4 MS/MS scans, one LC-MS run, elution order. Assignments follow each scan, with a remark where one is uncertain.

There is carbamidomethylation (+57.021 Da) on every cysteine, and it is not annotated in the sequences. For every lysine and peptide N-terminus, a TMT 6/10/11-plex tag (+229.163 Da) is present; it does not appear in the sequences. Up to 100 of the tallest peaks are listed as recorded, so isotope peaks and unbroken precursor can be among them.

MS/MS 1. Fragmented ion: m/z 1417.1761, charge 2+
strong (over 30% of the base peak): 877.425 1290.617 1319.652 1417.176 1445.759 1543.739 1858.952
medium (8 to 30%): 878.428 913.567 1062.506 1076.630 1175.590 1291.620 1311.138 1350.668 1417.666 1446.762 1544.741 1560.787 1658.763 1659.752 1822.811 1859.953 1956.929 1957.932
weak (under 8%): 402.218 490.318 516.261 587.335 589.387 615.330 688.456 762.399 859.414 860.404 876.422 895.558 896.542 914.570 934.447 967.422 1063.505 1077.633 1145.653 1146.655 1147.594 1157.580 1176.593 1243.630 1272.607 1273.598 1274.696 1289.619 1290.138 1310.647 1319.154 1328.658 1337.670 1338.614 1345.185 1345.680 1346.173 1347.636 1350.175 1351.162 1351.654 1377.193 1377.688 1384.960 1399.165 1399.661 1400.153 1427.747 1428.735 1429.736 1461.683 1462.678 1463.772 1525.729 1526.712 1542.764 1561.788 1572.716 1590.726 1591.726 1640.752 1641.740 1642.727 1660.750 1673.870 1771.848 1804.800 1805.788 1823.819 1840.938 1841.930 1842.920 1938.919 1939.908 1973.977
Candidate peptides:
- GDNVFDGQIN[+0.9840]GNES[+79.9663]YPQVVNK 90%
Molecular formula: C114[13C]8H188N29[15N]2O44P | Calculated monoisotopic mass: 2832.3373 Da | Observed mass: 2832.338 Da
Peak identities:
m/z 402.218: b2
m/z 490.318: y2
m/z 516.261: b3
m/z 587.335: a4
m/z 589.387: y3
m/z 615.330: b4
m/z 688.456: y4
m/z 762.399: b5
m/z 859.414: b6-18
m/z 860.404: b6-17
m/z 877.425: b6
m/z 878.428: b6 iso1
m/z 896.542: y6-17
m/z 913.567: y6
m/z 914.570: y6 iso1
m/z 934.447: b7
m/z 1062.506: b8
m/z 1063.505: b8 iso1
m/z 1076.630: y7
m/z 1077.633: y7 iso1
m/z 1145.653: y8-98
m/z 1146.655: y8-98 iso1
m/z 1147.594: a9
m/z 1157.580: b9-18
m/z 1175.590: b9
m/z 1176.593: b9 iso1
m/z 1243.630: y8
m/z 1272.607: b10-18
m/z 1274.696: y9-98
m/z 1290.617: b10
m/z 1291.620: b10 iso1
m/z 1319.652: a11
m/z 1347.636: b11
m/z 1417.176: parent^2
m/z 1417.666: parent^2 iso1
m/z 1445.759: y11-98
m/z 1446.762: y11-98 iso1
m/z 1461.683: b12
m/z 1462.678: b12 iso1
m/z 1525.729: y11-18
m/z 1526.712: y11-17
m/z 1543.739: y11
m/z 1544.741: y11 iso1
m/z 1560.787: y12-98
m/z 1561.788: y12-98 iso1
m/z 1572.716: b13-18
m/z 1590.726: b13
m/z 1591.726: b13 iso1
m/z 1640.752: y12-18
m/z 1641.740: y12-17
m/z 1658.763: y12
m/z 1673.870: y13-98
m/z 1771.848: y13
m/z 1822.811: b15-98
m/z 1823.819: b15-98 iso1
m/z 1858.952: y15-98
m/z 1859.953: y15-98 iso1
m/z 1938.919: y15-18
m/z 1939.908: y15-18 iso1
m/z 1956.929: y15
m/z 1957.932: y15 iso1
m/z 1973.977: y16-98

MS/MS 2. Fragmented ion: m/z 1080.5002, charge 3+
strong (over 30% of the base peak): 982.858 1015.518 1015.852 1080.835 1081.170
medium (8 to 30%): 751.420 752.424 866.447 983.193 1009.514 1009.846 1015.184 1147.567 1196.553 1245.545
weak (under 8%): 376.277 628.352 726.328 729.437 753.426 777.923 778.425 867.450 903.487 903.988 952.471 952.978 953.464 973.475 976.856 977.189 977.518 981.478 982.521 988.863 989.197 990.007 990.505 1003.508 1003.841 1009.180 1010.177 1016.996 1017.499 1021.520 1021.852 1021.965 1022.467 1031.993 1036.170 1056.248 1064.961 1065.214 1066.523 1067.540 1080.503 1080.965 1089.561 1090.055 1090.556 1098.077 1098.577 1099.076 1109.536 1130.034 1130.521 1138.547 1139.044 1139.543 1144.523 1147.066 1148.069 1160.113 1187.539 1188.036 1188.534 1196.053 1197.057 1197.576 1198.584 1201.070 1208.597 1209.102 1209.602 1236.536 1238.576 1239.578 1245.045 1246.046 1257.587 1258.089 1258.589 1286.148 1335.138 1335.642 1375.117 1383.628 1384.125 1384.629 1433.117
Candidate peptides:
- TLS[+79.9663]DNLLMKS[+79.9663]S[+79.9663]IEQDDPYDK 95%
Molecular formula: C122[13C]12H221N27[15N]3O53P3S | Calculated monoisotopic mass: 3238.4767 Da | Observed mass: 3238.479 Da
Peak identities:
m/z 376.277: y1
m/z 628.352: b4-98
m/z 726.328: b4
m/z 751.420: y4
m/z 752.424: y4 iso1
m/z 753.426: y4 iso2
m/z 777.923: b9^2
m/z 778.425: b9^2 iso1
m/z 866.447: y5
m/z 867.450: y5 iso1
m/z 952.471: b12-98^2
m/z 952.978: b12-98^2 iso1
m/z 953.464: b6
m/z 981.478: y6
m/z 1016.996: b13-98^2
m/z 1017.499: b13-98^2 iso1
m/z 1021.965: y12^2
m/z 1022.467: y12^2 iso1
m/z 1080.503: parent^3
m/z 1109.536: y7
m/z 1138.547: b15-98^2
m/z 1139.044: b15-98^2 iso1
m/z 1139.543: b15-98^2 iso2
m/z 1187.539: b15^2
m/z 1188.036: b15^2 iso1
m/z 1188.534: b15^2 iso2
m/z 1196.053: b16-98^2
m/z 1196.553: b16-98^2 iso1
m/z 1197.057: b16-98^2 iso2
m/z 1197.576: b8
m/z 1198.584: b8 iso1
m/z 1208.597: y16-98^2
m/z 1209.102: y16-98^2 iso1
m/z 1209.602: y16-98^2 iso2
m/z 1236.536: b16-17^2
m/z 1238.576: y8
m/z 1239.578: y8 iso1
m/z 1245.045: b16^2
m/z 1257.587: y16^2
m/z 1258.089: y16^2 iso1
m/z 1258.589: y16^2 iso2
m/z 1375.117: b18^2
m/z 1383.628: b19-98^2

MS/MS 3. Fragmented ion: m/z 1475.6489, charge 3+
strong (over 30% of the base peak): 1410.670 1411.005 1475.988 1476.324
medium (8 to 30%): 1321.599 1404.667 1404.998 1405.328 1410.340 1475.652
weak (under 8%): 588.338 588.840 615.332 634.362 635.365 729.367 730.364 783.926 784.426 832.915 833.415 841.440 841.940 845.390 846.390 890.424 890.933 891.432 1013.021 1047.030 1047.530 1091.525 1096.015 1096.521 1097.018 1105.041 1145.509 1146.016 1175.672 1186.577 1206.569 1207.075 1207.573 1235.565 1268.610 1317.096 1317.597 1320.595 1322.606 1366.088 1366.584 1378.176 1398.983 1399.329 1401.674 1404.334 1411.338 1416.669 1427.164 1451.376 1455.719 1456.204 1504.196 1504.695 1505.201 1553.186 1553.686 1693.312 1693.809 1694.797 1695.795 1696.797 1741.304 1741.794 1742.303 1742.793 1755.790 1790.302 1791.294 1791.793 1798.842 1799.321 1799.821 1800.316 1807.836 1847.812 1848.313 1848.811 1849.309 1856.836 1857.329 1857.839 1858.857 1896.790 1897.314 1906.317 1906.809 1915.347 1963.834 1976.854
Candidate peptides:
- GNVN[+0.9840]DDFVNDNFIYY[+79.9663]DSNIDDIYDKS[+79.9663]DEEK isolated at M+1 60%
- GN[+0.9840]VNDDFVNDNFIYY[+79.9663]DSNIDDIYDKS[+79.9663]DEEK isolated at M+1 30%
Observed mass: 4423.925 Da (M+1 peak)
Peak identities for the first candidate:
m/z 588.338: y6-98^2
m/z 588.840: y6-98^2 iso1
m/z 615.332: b4
m/z 634.362: y3
m/z 635.365: y3 iso1
m/z 730.364: b5
m/z 783.926: y9-98^2
m/z 784.426: y9-98^2 iso1
m/z 832.915: y9^2
m/z 833.415: y9^2 iso1
m/z 841.440: y10-98^2
m/z 841.940: y10-98^2 iso1
m/z 845.390: b6
m/z 846.390: b6 iso1
m/z 890.424: y10^2
m/z 890.933: y10^2 iso1
m/z 891.432: y10^2 iso2
m/z 1091.525: b8
m/z 1096.015: y14-18^2
m/z 1096.521: y14-17^2
m/z 1097.018: y14-17^2 iso1
m/z 1105.041: y14^2
m/z 1175.672: y6-98
m/z 1320.595: b10
m/z 1321.599: b10 iso1
m/z 1322.606: b10 iso2
m/z 1694.797: b13
m/z 1695.795: b13 iso1
m/z 1696.797: b13 iso2
m/z 1741.304: y24-98^2
m/z 1741.794: y24-98^2 iso1
m/z 1742.303: y24-98^2 iso2
m/z 1742.793: y24-98^2 iso3
m/z 1790.302: y24^2
m/z 1798.842: y25-98^2
m/z 1896.790: y26-17^2

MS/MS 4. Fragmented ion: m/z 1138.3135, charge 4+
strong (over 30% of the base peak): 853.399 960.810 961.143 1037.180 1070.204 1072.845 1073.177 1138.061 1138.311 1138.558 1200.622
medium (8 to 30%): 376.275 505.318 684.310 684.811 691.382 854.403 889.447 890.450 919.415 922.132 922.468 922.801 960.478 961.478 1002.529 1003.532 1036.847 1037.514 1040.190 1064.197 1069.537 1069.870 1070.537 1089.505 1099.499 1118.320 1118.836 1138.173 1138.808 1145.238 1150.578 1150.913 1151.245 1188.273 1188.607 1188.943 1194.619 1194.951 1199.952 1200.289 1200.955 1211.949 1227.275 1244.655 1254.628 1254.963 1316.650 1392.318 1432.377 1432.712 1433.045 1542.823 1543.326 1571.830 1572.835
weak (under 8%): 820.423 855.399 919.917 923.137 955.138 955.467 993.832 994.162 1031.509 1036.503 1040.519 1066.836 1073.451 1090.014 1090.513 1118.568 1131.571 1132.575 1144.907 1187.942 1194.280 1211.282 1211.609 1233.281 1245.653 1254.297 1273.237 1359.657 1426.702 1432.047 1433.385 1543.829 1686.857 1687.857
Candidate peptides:
- GQGHEDERNDNNIEIVEIKDDVEVIEIS[+79.9663]EGEEK isolated at M+2 99%
Molecular formula: C180[13C]12H311N47[15N]3O74P | Calculated monoisotopic mass: 4547.2161 Da | Observed mass: 4549.225 Da (M+2 peak)
Peak identities:
m/z 376.275: y1
m/z 505.318: y2
m/z 684.310: b10^2
m/z 684.811: b10^2 iso1
m/z 691.382: y4
m/z 820.423: y5
m/z 853.399: b6
m/z 854.403: b6 iso1
m/z 855.399: b6 iso2
m/z 889.447: y6-98
m/z 890.450: y6-98 iso1
m/z 919.415: b14^2
m/z 919.917: b14^2 iso1
m/z 922.132: b20^3
m/z 922.468: b20^3 iso1
m/z 922.801: b20^3 iso2
m/z 923.137: b20^3 iso3
m/z 960.478: b21^3
m/z 960.810: b21^3 iso1
m/z 961.143: b21^3 iso2
m/z 961.478: b21^3 iso3
m/z 1002.529: y7-98
m/z 1003.532: y7-98 iso1
m/z 1069.537: b24^3
m/z 1069.870: b24^3 iso1
m/z 1070.204: b24^3 iso2
m/z 1070.537: b24^3 iso3
m/z 1131.571: y8-98
m/z 1132.575: y8-98 iso1
m/z 1187.942: b27^3
m/z 1188.273: b27^3 iso1
m/z 1188.607: b27^3 iso2
m/z 1188.943: b27^3 iso3
m/z 1244.655: y9-98
m/z 1245.653: y9-98 iso1
m/z 1571.830: y12-98
m/z 1572.835: y12-98 iso1
m/z 1686.857: y13-98
m/z 1687.857: y13-98 iso1

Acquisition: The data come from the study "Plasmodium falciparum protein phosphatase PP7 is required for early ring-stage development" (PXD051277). The sample under study is from Plasmodium falciparum 3D7. Experimental condition: strain: 3D7 DiCre PP7-HA:loxP; material: schizonts (saponin-lysed parasite pellet); medium: RPMI 1640 with Albumax II in human erythrocytes; extract: SMOAC phosphopeptide enrichment, basic reversed-phase fractionation; tmt channels: vehicle (DMSO) vs rapamycin-induced PP7 disruption, 5 each; fraction: fraction 4. Proteolysis: trypsin. Mass spectrometer Orbitrap Eclipse, fragmentation CID.